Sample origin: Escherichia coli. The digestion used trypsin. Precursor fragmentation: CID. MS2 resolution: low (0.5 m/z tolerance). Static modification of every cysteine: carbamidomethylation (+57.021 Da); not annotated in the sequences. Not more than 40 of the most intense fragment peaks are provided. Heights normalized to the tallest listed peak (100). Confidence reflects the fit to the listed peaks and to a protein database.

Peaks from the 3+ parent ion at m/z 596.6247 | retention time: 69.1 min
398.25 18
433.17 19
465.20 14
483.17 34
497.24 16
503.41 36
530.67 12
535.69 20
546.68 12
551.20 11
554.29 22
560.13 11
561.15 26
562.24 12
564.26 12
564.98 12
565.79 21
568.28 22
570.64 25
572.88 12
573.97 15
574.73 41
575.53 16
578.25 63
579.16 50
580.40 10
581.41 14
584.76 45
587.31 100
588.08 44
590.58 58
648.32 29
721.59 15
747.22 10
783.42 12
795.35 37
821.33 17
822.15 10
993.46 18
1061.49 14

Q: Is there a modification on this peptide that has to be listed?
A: No.

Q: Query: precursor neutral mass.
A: Take the m/z, subtract 1.00728, multiply what remains by 3, and you get 1786.852 Da.

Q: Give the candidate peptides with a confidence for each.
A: FFNGETSPLFSQSQAK 99%

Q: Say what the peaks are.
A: 398.25 [y7 2+] | 433.17 [y4] | 497.24 [b9 2+] | 503.41 [y9 2+] | 546.68 [y10 2+] | 561.15 [y5] | 562.24 [y5 M+1] | 570.64 [b10 2+] | 590.58 [precursor-H2O 3+] | 648.32 [y6] | 747.22 [y14 2+] | 783.42 [b7] | 795.35 [y7] | 821.33 [b15 2+ or y15 2+] | 993.46 [b9]